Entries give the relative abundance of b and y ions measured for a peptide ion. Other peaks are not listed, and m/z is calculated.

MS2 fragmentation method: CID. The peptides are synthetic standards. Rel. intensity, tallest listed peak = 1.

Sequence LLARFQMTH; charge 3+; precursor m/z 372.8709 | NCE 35
[129.066,0.01] y2²⁺
[156.077,0.03] y1
[194.586,0.01] y3²⁺
[227.175,0.40] b2
[257.124,0.01] y2
[258.615,0.01] y4²⁺
[298.213,0.01] b3
[301.195,0.01] b5²⁺
[365.224,0.01] b6²⁺
[388.165,0.02] y3
[410.200,0.05] y6²⁺
[430.744,0.01] b7²⁺
[454.314,0.01] b4
[481.268,0.01] b8²⁺
[502.261,1.00] y8²⁺
[516.224,0.01] y4
[601.382,0.01] b5
[663.292,0.01] y5
[729.441,0.01] b6
[860.481,0.01] b7

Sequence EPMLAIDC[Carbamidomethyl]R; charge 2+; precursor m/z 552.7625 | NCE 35
[175.119,0.01] y1
[227.103,0.01] b2
[282.134,0.01] y4²⁺
[335.150,0.27] y2
[358.143,0.02] b3
[374.195,0.01] y6²⁺
[439.715,0.19] y7²⁺
[450.177,1.00] y3
[471.227,0.03] b4
[488.241,0.02] y8²⁺
[542.264,0.02] b5
[563.261,0.75] y4
[634.298,0.71] y5
[655.348,0.03] b6
[747.382,0.14] y6
[770.375,0.09] b7
[878.422,0.05] y7
[930.406,0.01] b8
[975.475,0.01] y8

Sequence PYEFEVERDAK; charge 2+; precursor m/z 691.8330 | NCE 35
[218.150,0.15] y2
[261.123,0.10] b2
[333.177,0.03] y3
[359.198,0.01] y6²⁺
[390.166,0.22] b3
[423.719,0.01] y7²⁺
[489.278,0.18] y4
[497.254,0.02] y8²⁺
[525.748,0.02] b8²⁺
[537.234,0.08] b4
[561.775,0.16] y9²⁺
[583.262,0.14] b9²⁺
[618.321,0.20] y5
[618.780,0.20] b10²⁺
[643.307,0.19] y10²⁺
[666.277,0.12] b5
[717.389,0.21] y6
[765.345,0.06] b6
[846.432,0.18] y7
[894.388,0.09] b7
[993.500,0.33] y8
[1050.489,0.07] b8
[1122.543,0.22] y9
[1165.516,1.00] b9
[1236.553,0.21] b10
[1285.606,0.02] y10

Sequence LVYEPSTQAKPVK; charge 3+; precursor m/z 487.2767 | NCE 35
[147.113,0.01] y1
[213.160,0.06] b2
[343.234,0.01] y3
[376.223,0.01] b3
[386.240,0.01] y7²⁺
[429.756,0.01] y8²⁺
[471.329,0.01] y4
[478.282,0.07] y9²⁺
[505.266,0.01] b4
[542.803,0.03] y10²⁺
[559.298,0.01] b10²⁺
[602.318,0.01] b5
[607.824,0.01] b11²⁺
[624.335,1.00] y11²⁺
[657.359,0.01] b12²⁺
[670.425,0.01] y6
[673.869,0.03] y12²⁺
[689.350,0.01] b6
[771.472,0.01] y7
[790.398,0.01] b7
[858.504,0.01] y8
[918.457,0.01] b8
[955.557,0.01] y9
[989.494,0.01] b9
[1117.589,0.01] b10
[1214.642,0.01] b11

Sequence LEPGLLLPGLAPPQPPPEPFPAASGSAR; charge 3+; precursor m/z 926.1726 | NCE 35
[310.162,0.02] y7²⁺
[333.188,0.01] y3
[340.187,0.01] b3
[358.688,0.01] y8²⁺
[390.210,0.01] y4
[397.208,0.01] b4
[432.222,0.01] y9²⁺
[477.242,0.02] y5
[480.749,0.07] y10²⁺
[510.292,0.03] b5
[545.270,0.01] y11²⁺
[548.279,0.02] y6
[593.796,0.04] y12²⁺
[619.316,0.02] y7
[623.376,0.13] b6
[642.323,0.21] y13²⁺
[716.369,0.08] y8
[736.460,0.92] b7
[754.878,0.02] y15²⁺
[803.405,0.03] y16²⁺
[833.513,0.10] b8
[863.437,0.04] y9
[943.992,0.01] y19²⁺
[960.490,0.13] y10
[1003.619,0.33] b10
[1074.656,1.00] b11
[1089.532,0.02] y11
[1134.113,0.06] y23²⁺
[1171.708,0.03] b12
[1186.585,0.10] y12
[1267.692,0.04] y26²⁺
[1268.761,0.05] b13
[1283.638,0.08] y13
[1332.213,0.06] y27²⁺
[1380.691,0.11] y14
[1396.820,0.83] b14
[1493.873,0.01] b15
[1508.749,0.01] y15
[1590.925,0.01] b16
[1687.978,0.01] b17
[1702.855,0.01] y17
[1773.892,0.01] y18
[1817.021,0.01] b18
[1943.997,0.01] y20

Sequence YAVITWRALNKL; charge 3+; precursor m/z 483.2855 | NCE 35
[187.624,0.01] y3²⁺
[235.108,0.20] b2
[244.166,0.01] y4²⁺
[260.197,0.01] y2
[279.684,0.01] y5²⁺
[334.176,0.06] b3
[357.735,0.01] y6²⁺
[374.240,0.01] y3
[445.748,0.31] b7²⁺
[447.260,0.02] b4
[450.774,0.04] y7²⁺
[487.324,0.01] y4
[501.298,0.12] y8²⁺
[537.808,0.01] b9²⁺
[548.308,0.01] b5
[557.840,0.34] y9²⁺
[558.361,0.19] y5
[594.830,0.01] b10²⁺
[607.374,1.00] y10²⁺
[642.893,0.25] y11²⁺
[658.877,0.01] b11²⁺
[714.462,0.01] y6
[734.387,0.01] b6
[890.488,0.01] b7
[900.541,0.01] y7
[961.525,0.01] b8
[1001.589,0.01] y8
[1074.609,0.01] b9
[1188.652,0.01] b10